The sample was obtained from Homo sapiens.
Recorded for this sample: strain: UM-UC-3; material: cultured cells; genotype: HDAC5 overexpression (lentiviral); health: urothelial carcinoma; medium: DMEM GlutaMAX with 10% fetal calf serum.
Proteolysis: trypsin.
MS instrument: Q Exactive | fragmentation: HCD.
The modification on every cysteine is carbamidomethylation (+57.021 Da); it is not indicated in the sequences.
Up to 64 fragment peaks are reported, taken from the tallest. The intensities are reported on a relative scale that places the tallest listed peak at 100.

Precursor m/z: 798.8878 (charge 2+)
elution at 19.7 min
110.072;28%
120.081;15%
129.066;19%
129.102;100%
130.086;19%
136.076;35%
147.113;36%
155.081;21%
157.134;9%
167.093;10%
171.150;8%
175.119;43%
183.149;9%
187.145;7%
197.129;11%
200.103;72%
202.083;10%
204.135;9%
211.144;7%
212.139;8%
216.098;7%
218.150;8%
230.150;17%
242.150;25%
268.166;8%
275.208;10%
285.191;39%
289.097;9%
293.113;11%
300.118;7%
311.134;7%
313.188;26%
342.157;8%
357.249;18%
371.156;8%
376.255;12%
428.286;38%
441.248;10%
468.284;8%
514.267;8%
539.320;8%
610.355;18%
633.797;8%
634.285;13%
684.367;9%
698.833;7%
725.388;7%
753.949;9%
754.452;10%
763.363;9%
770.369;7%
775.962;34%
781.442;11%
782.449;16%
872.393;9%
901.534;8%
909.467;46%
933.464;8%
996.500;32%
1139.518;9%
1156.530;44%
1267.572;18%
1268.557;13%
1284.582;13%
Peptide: AGALQCSPSDAYTKK [0.99]
Calculated monoisotopic mass: 1595.7614 Da
Explained intensity: 60%
Bond coverage: 13 of 14
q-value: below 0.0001
Source protein: Talin-1 (TLN1, Q9Y490)
Organism: Homo sapiens
Observed mass: 1595.761 Da
Residues the ladder does not order: P8-S9
What each peak is:
110.072;28% [?]
120.081;15% [?]
129.066;19% [b2+]
129.102;100% [y1-H2O+]
130.086;19% [y1-NH3+]
136.076;35% [imm. Y]
147.113;36% [y1+]
155.081;21% [?]
157.134;9% [?]
167.093;10% [?]
171.150;8% [?]
175.119;43% [?]
183.149;9% [?]
187.145;7% [?]
197.129;11% [?]
200.103;72% [b3+]
202.083;10% [?]
204.135;9% [?]
211.144;7% [?]
212.139;8% [internal-TK-H2O]
216.098;7% [?]
218.150;8% [?]
230.150;17% [internal-TK]
242.150;25% [internal-LQ]
268.166;8% [?]
275.208;10% [y2+]
285.191;39% [a4+]
289.097;9% [internal-QC]
293.113;11% [?]
300.118;7% [internal-PSD]
311.134;7% [?]
313.188;26% [b4+]
342.157;8% [?]
357.249;18% [?]
371.156;8% [internal-PSDA]
376.255;12% [y3+]
428.286;38% [?]
441.248;10% [b5+]
468.284;8% [?]
514.267;8% [?]
539.320;8% [y4+]
610.355;18% [y5+]
633.797;8% [y11-H2O++]
634.285;13% [y11-NH3++]
684.367;9% [?]
698.833;7% [?]
725.388;7% [y6+]
753.949;9% [?]
754.452;10% [?]
763.363;9% [y14++]
770.369;7% [?]
775.962;34% [?]
781.442;11% [?]
782.449;16% [?]
872.393;9% [b9+]
901.534;8% [?]
909.467;46% [y8+]
933.464;8% [?]
996.500;32% [y9+]
1139.518;9% [?]
1156.530;44% [y10+]
1267.572;18% [y11-NH3+]
1268.557;13% [?]
1284.582;13% [y11+]